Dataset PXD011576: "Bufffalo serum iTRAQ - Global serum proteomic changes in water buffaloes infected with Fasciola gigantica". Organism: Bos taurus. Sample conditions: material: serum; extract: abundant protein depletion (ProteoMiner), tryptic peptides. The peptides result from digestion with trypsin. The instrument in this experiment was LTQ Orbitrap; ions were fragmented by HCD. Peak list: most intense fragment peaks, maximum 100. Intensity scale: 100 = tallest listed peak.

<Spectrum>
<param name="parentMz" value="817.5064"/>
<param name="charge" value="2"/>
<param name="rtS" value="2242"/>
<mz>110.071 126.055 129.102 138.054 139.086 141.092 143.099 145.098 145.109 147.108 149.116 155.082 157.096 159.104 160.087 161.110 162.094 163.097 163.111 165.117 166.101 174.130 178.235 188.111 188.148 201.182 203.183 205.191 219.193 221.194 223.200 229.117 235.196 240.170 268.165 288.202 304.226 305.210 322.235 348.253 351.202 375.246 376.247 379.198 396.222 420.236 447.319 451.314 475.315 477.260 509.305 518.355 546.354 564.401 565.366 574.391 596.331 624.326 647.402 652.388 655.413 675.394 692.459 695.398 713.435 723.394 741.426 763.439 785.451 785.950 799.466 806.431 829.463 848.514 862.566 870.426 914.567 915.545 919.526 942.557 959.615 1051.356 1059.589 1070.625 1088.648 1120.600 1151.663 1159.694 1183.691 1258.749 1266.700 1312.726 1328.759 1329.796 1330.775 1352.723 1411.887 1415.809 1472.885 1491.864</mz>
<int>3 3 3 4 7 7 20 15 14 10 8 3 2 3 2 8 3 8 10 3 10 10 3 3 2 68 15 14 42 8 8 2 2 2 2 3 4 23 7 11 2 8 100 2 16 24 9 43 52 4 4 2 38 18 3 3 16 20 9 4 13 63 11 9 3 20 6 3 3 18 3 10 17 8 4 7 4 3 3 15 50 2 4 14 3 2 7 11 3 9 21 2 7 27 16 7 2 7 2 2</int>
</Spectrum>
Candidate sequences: {"(itraq8)-AVAEPGIQLK(itraq8)": "almost certain, 99%"}
Chemical formula: C60[13C]14H128N18[15N]2O20
Monoisotopic mass: 1633.0024 Da
Precursor error: -2.5 ppm
Intensity explained: 45%
Bond coverage: 9 of 9
Measured neutral mass: 1632.998 Da
Stretches of unproven order: none
Fragment ions: y1 at 451.314, y2 at 564.401, y3 at 692.459, y5 at 862.566, y6 at 959.615, y7 at 1088.648, y8 at 1159.694, y9 at 1258.749, b1 at 376.247, b2 at 475.315, b3 at 546.354, b4 at 675.394, b6 at 829.463, b7 at 942.557, b8 at 1070.625, b9 at 1183.691, a1 at 348.253, a2 at 447.319, a3 at 518.355, a4 at 647.402, internal-PG at 155.082, internal-PGI at 268.165, internal-PGIQ at 396.222, internal-PGIQL at 509.305, whole tag at 305.210